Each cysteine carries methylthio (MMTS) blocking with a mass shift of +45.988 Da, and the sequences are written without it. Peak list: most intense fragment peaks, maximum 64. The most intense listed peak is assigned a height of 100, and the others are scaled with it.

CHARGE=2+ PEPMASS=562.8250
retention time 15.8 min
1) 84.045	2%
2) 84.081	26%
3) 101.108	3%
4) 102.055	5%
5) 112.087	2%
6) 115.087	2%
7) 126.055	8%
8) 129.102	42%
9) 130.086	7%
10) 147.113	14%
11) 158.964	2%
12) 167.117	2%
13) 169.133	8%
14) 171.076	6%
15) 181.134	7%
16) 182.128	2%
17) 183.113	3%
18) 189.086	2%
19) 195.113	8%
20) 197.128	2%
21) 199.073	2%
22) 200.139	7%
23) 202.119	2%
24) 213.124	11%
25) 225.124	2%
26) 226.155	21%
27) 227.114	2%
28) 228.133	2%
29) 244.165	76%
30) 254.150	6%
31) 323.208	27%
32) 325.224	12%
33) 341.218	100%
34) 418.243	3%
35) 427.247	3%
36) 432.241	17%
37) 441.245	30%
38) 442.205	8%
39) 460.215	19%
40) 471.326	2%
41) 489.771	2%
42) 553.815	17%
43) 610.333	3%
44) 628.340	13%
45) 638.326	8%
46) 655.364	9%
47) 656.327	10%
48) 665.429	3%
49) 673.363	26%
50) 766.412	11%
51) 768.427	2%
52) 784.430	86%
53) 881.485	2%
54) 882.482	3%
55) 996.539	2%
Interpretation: ESSRPVKPPK (prob. 99%)
Chemical formula: C49H85N15O15 | Theoretical neutral mass: 1123.6350 Da | Intensity explained: 80% | Bond coverage: 4 of 9 | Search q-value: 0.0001 | Protein's organism: Homo sapiens | Order taken from the database: E1-R4, P5-K7
Fragment matches:
1) 84.045	2% = immonium E-H2O
2) 84.081	26% = immonium K-NH3
3) 101.108	3% = immonium K
4) 102.055	5% = a1
5) 112.087	2% = immonium R-NH3
6) 115.087	2% = ?
7) 126.055	8% = ?
8) 129.102	42% = y1-H2O
9) 130.086	7% = y1-NH3
10) 147.113	14% = y1
11) 158.964	2% = ?
12) 167.117	2% = int PP-CO
13) 169.133	8% = int PV-CO
14) 171.076	6% = ?
15) 181.134	7% = ?
16) 182.128	2% = ?
17) 183.113	3% = ?
18) 189.086	2% = a2
19) 195.113	8% = int PP
20) 197.128	2% = int PV
21) 199.073	2% = b2-H2O
22) 200.139	7% = ?
23) 202.119	2% = ?
24) 213.124	11% = ?
25) 225.124	2% = ?
26) 226.155	21% = y2-H2O
27) 227.114	2% = ?
28) 228.133	2% = ?
29) 244.165	76% = y2
30) 254.150	6% = ?
31) 323.208	27% = y3-H2O
32) 325.224	12% = int PVK
33) 341.218	100% = y3
34) 418.243	3% = ?
35) 427.247	3% = ?
36) 432.241	17% = b8-H2O++
37) 441.245	30% = b8++
38) 442.205	8% = b4-H2O
39) 460.215	19% = b4
40) 471.326	2% = ?
41) 489.771	2% = b9++
42) 553.815	17% = p-H2O++
43) 610.333	3% = ?
44) 628.340	13% = ?
45) 638.326	8% = b6-H2O
46) 655.364	9% = ?
47) 656.327	10% = ?
48) 665.429	3% = y6
49) 673.363	26% = ?
50) 766.412	11% = b7-H2O
51) 768.427	2% = ?
52) 784.430	86% = b7
53) 881.485	2% = b8
54) 882.482	3% = ?
55) 996.539	2% = ?

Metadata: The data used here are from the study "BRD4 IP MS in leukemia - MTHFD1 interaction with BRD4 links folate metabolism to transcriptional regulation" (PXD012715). Sample from Homo sapiens. The sample: material: nuclear extract of leukemia cells; treatment: anti-BRD4 pull-down; extract: BRD4 immunopurification, on-bead digest. Digestion protease: trypsin. Acquired on Q Exactive with HCD.